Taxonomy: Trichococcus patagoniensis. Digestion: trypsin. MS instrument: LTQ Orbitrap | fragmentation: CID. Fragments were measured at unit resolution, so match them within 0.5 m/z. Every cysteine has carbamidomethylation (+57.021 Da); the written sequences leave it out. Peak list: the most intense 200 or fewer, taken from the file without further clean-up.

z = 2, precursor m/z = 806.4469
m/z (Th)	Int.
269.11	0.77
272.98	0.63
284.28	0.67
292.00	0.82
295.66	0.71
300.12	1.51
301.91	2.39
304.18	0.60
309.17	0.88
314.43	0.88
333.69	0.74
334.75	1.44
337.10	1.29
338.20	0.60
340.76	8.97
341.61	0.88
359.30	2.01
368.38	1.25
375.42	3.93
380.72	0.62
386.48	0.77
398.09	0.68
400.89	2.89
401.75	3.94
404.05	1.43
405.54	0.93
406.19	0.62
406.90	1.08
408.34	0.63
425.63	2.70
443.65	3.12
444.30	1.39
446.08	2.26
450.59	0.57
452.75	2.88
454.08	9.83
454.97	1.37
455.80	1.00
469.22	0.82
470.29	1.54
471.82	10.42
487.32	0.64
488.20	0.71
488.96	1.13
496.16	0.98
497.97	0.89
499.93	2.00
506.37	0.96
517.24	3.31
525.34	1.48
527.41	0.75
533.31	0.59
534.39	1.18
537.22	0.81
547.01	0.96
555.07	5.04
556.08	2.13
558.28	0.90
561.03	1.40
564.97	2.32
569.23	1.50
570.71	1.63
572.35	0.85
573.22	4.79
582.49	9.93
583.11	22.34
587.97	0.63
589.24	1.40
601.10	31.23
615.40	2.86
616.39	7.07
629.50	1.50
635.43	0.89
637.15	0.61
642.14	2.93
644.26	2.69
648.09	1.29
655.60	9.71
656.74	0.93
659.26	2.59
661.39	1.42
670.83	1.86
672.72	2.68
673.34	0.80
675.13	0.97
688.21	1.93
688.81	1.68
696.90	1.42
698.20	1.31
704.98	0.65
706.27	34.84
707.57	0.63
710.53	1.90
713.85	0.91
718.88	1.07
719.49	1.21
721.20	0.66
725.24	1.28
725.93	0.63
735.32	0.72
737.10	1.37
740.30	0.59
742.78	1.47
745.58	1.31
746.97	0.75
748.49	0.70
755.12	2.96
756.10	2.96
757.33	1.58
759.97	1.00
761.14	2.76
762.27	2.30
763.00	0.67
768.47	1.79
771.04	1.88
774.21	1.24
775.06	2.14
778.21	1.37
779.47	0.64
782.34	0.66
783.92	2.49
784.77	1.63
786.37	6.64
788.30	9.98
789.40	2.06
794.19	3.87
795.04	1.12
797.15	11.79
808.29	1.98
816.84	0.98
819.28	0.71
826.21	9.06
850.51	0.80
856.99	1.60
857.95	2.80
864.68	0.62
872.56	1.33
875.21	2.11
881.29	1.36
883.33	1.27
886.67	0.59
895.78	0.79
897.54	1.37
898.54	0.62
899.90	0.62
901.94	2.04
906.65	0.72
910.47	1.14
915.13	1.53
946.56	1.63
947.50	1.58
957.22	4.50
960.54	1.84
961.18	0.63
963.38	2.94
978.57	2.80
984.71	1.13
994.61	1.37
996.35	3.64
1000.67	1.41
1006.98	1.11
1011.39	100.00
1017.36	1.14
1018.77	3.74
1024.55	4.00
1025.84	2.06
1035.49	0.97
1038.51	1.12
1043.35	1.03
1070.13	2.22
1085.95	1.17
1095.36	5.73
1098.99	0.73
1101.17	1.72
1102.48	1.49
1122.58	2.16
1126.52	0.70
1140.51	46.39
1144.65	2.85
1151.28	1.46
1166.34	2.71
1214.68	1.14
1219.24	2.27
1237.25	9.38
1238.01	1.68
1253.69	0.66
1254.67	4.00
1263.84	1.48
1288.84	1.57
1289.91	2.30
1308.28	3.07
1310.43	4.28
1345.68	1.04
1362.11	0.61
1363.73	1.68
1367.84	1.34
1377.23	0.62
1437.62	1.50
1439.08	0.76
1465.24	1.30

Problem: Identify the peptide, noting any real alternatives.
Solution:
1. SITGIEPGAGIVAAAER [99%]

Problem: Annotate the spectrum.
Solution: 446.08 [y4]; 517.24 [y5]; 786.37 [y8]; 1011.39 [y11]; 1140.51 [y12]; 1310.43 [y14]; 655.60 [y14^2+]; 706.27 [y15^2+]; 301.91 [b3]; 471.82 [b5]; 601.10 [b6]; 755.12 [b8]; 826.21 [b9]; 996.35 [b11]; 1095.36 [b12]; 1166.34 [b13]; 1237.25 [b14]; 340.76 [b4-H2O]; 454.08 [b5-H2O]; 583.11 [b6-H2O]; 573.22 [a6]; 797.15 [precursor-H2O^2+]; 454.97 [b5-H2O isotope]